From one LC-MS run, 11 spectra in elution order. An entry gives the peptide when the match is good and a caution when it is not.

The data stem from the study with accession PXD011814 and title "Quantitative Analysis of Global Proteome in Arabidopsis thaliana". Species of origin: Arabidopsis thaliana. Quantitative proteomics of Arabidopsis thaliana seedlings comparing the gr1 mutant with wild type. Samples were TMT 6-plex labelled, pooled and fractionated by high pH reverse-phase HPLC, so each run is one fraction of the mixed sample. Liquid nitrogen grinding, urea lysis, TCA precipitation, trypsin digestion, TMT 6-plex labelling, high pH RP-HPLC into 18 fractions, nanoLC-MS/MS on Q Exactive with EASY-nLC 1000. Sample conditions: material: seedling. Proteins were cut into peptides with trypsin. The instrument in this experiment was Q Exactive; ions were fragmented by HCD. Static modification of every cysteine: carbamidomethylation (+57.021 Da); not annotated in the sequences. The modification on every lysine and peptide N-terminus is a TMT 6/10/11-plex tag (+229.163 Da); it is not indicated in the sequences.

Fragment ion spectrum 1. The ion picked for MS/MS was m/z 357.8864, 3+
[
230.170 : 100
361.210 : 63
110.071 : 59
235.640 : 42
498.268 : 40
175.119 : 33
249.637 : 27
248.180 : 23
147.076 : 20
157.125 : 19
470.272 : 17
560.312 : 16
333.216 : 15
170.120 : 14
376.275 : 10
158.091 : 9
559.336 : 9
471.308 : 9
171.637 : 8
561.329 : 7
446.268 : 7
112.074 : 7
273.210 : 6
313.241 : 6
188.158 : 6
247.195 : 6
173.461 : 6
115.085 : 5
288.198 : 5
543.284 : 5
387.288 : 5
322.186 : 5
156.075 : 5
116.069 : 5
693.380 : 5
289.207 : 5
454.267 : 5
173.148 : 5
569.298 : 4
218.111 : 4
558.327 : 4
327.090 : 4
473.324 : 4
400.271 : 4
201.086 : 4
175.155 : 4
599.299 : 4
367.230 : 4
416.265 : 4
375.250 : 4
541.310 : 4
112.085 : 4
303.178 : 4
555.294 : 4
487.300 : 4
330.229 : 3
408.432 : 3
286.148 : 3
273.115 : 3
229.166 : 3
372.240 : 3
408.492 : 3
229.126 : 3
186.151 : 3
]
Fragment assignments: nothing assigned
Top hit: not identified

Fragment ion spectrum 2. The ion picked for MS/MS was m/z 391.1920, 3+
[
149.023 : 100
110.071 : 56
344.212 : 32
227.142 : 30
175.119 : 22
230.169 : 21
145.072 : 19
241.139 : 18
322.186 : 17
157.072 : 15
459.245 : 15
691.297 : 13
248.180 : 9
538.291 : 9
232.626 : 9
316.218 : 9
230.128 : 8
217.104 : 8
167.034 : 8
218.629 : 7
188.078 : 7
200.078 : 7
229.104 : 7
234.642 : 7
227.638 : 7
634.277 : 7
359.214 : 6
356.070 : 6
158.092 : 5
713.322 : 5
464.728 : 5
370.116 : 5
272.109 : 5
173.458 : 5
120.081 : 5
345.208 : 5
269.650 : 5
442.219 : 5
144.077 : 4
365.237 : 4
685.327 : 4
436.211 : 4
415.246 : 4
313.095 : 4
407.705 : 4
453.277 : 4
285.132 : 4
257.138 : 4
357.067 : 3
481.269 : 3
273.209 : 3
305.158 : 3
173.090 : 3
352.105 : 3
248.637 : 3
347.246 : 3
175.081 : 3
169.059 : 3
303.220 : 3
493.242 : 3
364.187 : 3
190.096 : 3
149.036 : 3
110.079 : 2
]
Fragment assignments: nothing assigned
Top hit: unassigned

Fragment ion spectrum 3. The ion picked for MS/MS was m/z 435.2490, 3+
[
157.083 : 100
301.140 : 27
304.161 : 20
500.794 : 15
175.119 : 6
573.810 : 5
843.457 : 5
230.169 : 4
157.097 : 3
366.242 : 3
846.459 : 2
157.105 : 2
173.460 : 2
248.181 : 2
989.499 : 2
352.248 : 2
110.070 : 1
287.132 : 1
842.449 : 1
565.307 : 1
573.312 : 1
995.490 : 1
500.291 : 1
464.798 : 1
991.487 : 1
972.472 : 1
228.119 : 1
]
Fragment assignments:
ion	m/z
y1	175.119
cleaved tag	230.169
y5²⁺	287.132
y2	304.161
b3²⁺	366.242
b6²⁺	500.794
b7²⁺	565.307
Top hit: GSKPGDER
P(correct): 0.30
Alternative assignments: none

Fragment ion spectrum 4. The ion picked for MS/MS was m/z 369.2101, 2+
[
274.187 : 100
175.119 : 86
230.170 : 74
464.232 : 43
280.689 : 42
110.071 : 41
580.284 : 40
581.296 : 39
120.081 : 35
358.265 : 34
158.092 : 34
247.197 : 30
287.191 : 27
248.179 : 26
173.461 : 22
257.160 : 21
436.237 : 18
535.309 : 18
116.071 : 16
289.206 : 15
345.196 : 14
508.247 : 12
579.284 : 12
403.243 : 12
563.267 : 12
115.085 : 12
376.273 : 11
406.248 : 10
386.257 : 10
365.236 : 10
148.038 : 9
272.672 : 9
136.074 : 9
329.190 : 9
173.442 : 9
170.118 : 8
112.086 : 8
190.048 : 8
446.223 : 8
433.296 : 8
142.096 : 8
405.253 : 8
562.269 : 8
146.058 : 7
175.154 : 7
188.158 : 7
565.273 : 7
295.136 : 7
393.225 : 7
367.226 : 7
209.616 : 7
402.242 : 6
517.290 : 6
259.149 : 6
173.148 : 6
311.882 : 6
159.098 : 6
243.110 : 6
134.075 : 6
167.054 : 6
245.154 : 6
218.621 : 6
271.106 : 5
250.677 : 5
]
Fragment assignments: nothing assigned
Top hit: unidentified

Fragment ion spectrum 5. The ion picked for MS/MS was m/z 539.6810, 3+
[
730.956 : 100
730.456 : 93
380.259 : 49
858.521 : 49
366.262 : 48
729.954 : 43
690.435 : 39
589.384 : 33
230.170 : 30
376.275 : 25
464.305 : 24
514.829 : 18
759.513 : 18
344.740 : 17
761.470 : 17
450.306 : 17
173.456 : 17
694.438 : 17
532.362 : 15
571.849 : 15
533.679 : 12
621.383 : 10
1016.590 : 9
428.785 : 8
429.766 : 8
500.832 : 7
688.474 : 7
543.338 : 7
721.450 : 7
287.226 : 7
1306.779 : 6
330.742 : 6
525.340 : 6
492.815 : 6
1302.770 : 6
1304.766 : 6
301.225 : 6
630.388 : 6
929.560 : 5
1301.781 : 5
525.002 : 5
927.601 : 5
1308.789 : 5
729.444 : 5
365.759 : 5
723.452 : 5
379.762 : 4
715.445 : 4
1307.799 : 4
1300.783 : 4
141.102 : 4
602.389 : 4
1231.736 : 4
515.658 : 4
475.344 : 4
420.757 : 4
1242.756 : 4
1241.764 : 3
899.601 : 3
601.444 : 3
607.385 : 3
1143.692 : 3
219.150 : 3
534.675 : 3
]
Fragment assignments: nothing assigned
Top hit: unassigned

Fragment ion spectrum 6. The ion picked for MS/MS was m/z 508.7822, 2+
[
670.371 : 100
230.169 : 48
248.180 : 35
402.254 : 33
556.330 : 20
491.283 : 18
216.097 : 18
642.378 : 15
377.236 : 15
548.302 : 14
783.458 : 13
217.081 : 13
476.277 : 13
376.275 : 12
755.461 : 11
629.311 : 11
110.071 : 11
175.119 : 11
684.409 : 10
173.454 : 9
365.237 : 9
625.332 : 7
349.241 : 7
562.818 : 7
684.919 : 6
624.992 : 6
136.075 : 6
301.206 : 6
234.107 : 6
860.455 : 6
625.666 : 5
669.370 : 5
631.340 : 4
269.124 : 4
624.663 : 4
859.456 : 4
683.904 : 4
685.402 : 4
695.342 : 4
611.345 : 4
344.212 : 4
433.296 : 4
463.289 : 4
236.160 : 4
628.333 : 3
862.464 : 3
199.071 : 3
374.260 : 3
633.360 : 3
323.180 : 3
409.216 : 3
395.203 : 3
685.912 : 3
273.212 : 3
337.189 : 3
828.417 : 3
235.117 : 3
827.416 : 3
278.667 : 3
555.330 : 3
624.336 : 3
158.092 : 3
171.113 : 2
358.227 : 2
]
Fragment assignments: nothing assigned
Top hit: no reliable match

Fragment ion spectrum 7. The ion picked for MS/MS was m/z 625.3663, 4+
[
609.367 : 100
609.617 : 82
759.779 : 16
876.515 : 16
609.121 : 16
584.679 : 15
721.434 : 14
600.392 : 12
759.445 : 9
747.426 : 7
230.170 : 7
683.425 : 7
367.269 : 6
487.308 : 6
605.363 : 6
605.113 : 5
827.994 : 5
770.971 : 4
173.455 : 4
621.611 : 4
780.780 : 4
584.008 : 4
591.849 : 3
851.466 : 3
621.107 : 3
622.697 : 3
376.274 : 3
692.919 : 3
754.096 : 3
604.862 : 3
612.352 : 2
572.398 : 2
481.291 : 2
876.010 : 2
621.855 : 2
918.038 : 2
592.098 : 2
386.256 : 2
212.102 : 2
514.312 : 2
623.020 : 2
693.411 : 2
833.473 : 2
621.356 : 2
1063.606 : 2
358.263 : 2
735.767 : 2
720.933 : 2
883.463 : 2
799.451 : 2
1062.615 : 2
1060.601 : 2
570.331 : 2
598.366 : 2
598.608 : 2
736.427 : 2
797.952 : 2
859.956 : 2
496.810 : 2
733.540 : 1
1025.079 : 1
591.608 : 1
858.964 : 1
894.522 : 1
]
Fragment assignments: nothing assigned
Top hit: no confident match

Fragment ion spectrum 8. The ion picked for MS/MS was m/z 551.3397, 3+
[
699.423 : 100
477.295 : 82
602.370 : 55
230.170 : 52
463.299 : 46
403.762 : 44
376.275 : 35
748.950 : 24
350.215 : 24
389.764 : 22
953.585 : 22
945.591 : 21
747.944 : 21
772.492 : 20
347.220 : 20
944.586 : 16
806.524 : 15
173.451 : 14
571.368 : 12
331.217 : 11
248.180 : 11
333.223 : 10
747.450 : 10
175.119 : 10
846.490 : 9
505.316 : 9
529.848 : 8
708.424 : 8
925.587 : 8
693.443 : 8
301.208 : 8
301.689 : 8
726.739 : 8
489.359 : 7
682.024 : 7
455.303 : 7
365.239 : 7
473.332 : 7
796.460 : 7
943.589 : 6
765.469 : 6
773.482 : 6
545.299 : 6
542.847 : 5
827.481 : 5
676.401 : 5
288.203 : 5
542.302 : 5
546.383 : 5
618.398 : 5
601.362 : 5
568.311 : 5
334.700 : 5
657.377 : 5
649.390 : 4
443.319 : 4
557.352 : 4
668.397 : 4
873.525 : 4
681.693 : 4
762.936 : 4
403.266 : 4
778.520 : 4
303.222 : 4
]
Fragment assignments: nothing assigned
Top hit: no reliable match

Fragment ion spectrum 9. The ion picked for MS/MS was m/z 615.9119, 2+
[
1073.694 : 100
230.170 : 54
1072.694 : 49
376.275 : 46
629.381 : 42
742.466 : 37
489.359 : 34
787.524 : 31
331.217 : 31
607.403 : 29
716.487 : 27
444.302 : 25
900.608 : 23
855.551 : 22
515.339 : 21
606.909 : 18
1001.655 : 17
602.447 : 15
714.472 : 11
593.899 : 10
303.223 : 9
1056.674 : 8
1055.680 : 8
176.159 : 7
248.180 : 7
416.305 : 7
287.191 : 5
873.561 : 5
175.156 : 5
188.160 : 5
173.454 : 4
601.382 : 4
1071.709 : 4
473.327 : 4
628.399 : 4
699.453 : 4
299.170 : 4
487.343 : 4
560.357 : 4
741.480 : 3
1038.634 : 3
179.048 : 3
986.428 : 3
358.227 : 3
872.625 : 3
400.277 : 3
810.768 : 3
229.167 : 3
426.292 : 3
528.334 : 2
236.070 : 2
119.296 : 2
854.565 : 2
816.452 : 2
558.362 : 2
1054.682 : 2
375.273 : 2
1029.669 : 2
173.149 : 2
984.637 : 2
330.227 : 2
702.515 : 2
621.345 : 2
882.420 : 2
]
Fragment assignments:
ion	m/z
cleaved tag	230.170
internal-LAN	299.170
a1	303.223
b1	331.217
y1	376.275
a2	416.305
b2-H2O	426.292
b2	444.302
a3	487.343
y2	489.359
b3	515.339
a4	601.382
y3	602.447
p-H2O²⁺	606.909
p-NH3²⁺	607.403
b4	629.381
y4-NH3	699.453
a5	714.472
y4	716.487
b5	742.466
y5	787.524
b6	855.551
y6	900.608
Top hit: TLANIIK
P(correct): 0.90
Alternative assignments: none

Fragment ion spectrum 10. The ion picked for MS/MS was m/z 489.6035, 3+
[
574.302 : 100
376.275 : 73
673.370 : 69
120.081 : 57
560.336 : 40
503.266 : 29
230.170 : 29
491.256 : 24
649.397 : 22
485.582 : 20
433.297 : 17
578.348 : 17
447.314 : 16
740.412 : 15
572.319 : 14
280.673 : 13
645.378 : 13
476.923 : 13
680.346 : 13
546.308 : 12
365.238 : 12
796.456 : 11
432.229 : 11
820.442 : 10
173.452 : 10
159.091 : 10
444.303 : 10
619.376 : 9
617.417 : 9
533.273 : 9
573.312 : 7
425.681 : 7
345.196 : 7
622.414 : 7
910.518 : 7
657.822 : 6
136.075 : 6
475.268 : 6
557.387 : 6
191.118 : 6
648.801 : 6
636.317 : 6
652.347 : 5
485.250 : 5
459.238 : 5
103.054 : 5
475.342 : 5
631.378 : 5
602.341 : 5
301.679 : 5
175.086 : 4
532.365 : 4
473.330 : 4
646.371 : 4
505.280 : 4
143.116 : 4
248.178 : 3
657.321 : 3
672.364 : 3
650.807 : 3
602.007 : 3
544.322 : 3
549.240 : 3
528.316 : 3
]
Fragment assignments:
ion	m/z
Imm-F	120.081
Imm-W	159.091
cleaved tag	230.170
y3-NH3²⁺	301.679
y1	376.275
b2	432.229
y2	433.297
a3	505.280
b3	533.273
y3	619.376
a4	652.347
b4	680.346
Top hit: SDTFPAWGK
P(correct): 0.55
Alternative assignments: none

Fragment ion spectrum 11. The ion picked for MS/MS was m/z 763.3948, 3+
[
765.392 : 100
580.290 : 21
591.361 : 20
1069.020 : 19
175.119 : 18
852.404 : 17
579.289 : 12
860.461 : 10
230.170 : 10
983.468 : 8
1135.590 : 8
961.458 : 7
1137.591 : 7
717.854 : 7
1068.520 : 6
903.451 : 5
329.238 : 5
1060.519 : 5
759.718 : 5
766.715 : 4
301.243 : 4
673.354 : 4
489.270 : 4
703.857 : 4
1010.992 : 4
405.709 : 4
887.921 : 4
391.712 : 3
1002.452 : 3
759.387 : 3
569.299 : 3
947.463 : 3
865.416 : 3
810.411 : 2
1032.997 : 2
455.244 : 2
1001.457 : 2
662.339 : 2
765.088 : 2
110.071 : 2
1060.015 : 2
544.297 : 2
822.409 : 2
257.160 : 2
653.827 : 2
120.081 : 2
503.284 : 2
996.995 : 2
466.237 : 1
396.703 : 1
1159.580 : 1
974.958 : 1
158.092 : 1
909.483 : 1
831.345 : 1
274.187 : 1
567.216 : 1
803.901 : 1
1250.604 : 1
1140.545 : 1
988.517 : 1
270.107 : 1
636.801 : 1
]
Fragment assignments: nothing assigned
Top hit: unassigned